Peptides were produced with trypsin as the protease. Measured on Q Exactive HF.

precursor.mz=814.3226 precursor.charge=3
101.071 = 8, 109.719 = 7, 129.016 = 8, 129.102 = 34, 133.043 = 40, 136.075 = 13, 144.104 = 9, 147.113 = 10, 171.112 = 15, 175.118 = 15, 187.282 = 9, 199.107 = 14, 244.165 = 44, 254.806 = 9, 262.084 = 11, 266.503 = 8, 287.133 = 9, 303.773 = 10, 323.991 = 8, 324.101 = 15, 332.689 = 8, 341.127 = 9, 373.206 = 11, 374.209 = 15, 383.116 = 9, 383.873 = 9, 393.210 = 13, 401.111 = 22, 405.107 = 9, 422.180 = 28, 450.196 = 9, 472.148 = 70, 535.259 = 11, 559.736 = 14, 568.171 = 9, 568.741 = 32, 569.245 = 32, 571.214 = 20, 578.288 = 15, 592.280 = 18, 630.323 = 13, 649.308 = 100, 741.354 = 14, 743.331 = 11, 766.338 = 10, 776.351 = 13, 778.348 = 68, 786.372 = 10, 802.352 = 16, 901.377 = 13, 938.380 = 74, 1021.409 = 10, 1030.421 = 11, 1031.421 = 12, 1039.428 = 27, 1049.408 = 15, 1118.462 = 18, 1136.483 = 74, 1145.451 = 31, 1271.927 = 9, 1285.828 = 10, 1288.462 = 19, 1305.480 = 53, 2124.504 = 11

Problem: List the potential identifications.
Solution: KYTGQYC(cam)EDC(cam)PTC(cam)EGGIC(cam)SR
Conf.: 0.99

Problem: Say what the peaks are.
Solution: 101.07 [Q immonium] | 133.04 [C(cam) immonium] | 136.08 [Y immonium] | 171.11 [int(GI)] | 175.12 [y1] | 199.11 [int(PT)] | 262.08 [int(TC(cam))] | 287.13 [int(TGQ)] | 324.10 [int(YC(cam))] | 393.21 [b3] | 405.11 [int(C(cam)ED)] | 422.18 [y3] | 450.20 [int(YTGQ)] | 535.26 [y4] | 559.74 [y10-H2O²⁺] | 568.17 [int(YC(cam)ED)] | 568.74 [y10²⁺] | 569.25 [y10²⁺ iso1] | 578.29 [b5] | 592.28 [y5] | 649.31 [y6] | 741.35 [b6] | 778.35 [y7] | 901.38 [b7] | 938.38 [y8] | 1021.41 [y9-H2O] | 1030.42 [b8] | 1031.42 [b8 iso1] | 1039.43 [y9] | 1118.46 [y10-H2O] | 1136.48 [y10] | 1145.45 [b9] | 1288.46 [b10-NH3] | 1305.48 [b10]

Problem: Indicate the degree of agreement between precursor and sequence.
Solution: Calculated m/z 814.3257 implies an error of -3.8 ppm.

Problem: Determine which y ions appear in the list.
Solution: y1, y3, y4, y5, y6, y7, y8, y9 and y10.